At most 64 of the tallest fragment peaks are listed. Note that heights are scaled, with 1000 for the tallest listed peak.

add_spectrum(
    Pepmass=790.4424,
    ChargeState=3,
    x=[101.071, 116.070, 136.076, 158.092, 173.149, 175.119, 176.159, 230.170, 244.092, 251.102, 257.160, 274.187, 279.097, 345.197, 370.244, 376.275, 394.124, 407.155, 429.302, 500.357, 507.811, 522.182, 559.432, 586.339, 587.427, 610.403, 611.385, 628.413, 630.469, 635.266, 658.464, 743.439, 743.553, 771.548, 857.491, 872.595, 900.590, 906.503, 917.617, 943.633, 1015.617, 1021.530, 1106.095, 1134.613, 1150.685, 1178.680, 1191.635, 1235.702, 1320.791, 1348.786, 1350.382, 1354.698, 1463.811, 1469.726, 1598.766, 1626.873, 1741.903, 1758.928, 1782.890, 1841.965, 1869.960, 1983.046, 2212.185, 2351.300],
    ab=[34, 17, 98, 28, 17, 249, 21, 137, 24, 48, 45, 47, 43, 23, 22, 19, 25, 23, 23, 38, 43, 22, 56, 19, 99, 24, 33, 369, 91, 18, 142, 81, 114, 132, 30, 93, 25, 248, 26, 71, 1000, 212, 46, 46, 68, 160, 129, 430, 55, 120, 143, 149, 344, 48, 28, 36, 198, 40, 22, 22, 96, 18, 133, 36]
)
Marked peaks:
mz,ion
175.119,y1
274.187,y2
500.357,y4
628.413,y5
743.439,y6
906.503,y7
1021.530,y8
1134.613,y9
1191.635,y10
1354.698,y11
1469.726,y12
1598.766,y13
1782.890,y15
587.427,b1
658.464,b2
771.548,b3
900.590,b4
1015.617,b5
1178.680,b6
1235.702,b7
1348.786,b8
1463.811,b9
1626.873,b10
1741.903,b11
1869.960,b12
1983.046,b13
158.092,y1-NH3
257.160,y2-NH3
370.244,y3-NH3
611.385,y5-NH3
559.432,a1
630.469,a2
743.553,a3
872.595,a4
1150.685,a6
1320.791,a8
1841.965,a12
244.092,internal DQ
251.102,internal DY-CO
279.097,internal DY
394.124,internal DYD
407.155,internal YDQ
522.182,internal DYDQ
101.071,Imm-Q
136.076,Imm-Y
230.170,cleaved tag
Call: [TMT6plex]-K[TMT6plex]ALEDYGIDYDQIIVR (99%)
Mods: a TMT 6/10/11-plex tag on the N-terminus and a TMT 6/10/11-plex tag on K1 | Monoisotopic mass: 2368.3044 Da | Precursor mass error: +0.4 ppm | Intensity explained: 88% | Bonds covered: 15 of 15 | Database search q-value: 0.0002 | Measured neutral mass: 2368.305 Da

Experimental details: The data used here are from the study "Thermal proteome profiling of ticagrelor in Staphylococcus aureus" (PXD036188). Sampled organism(s): Staphylococcus aureus. Sample details: tmt mix: ticagrelor doses and temperatures (2D thermal proteome profiling). Protease used: trypsin. The spectra were recorded on Q Exactive.